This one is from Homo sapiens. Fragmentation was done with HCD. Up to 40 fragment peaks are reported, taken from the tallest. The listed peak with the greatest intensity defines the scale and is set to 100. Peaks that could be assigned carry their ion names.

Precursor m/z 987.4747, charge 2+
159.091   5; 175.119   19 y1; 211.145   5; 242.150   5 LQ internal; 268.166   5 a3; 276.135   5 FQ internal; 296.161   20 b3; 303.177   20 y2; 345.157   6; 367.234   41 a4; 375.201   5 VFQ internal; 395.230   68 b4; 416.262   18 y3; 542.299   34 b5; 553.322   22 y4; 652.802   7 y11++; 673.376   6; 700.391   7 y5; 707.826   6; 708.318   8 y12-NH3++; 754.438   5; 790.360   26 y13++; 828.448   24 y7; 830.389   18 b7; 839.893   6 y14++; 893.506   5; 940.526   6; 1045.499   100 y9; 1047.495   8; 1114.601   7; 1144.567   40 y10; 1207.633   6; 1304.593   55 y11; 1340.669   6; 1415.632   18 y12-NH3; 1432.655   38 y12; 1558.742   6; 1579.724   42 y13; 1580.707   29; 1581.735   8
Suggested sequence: [Gln->pyro-Glu]-QALVFQC[Carbamidomethyl]VGC[Carbamidomethyl]GAFHLQR
Posterior probability: 0.99
Molecular formula: C87H132N26O23S2 | Monoisotopic mass: 1972.9400 Da | Backbone bonds with an ion: 12 of 16 | Organism: Homo sapiens | Precursor neutral mass: 1972.935 Da | Stretches of unproven order: Q1-L3, G9-C10, G11-A12